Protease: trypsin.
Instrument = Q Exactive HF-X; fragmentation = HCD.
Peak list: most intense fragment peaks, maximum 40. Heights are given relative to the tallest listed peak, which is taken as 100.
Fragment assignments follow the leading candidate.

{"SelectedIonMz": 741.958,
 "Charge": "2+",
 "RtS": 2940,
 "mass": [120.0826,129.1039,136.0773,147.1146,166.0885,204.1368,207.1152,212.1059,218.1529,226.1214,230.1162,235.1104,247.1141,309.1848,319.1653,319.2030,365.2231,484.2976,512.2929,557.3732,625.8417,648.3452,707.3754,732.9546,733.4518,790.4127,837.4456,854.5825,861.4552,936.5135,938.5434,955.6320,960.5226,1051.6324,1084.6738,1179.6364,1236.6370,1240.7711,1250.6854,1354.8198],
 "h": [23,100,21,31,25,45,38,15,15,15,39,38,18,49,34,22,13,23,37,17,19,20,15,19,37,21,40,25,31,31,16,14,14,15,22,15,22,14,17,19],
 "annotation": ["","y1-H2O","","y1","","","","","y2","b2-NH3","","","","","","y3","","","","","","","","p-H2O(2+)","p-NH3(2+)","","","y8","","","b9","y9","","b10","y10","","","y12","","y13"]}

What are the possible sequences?
#1 KNGVETPVLILTAK (confidence 99%)
Probable co-eluting peptide: AYADKVYEIIDGK [z=2] - 204.1368 [y2], 235.1104 [b2], 319.1653 [y3], 648.3452 [b6], 837.4456 [y7], 936.5135 [y8], 1179.6364 [y10], 1250.6854 [y11]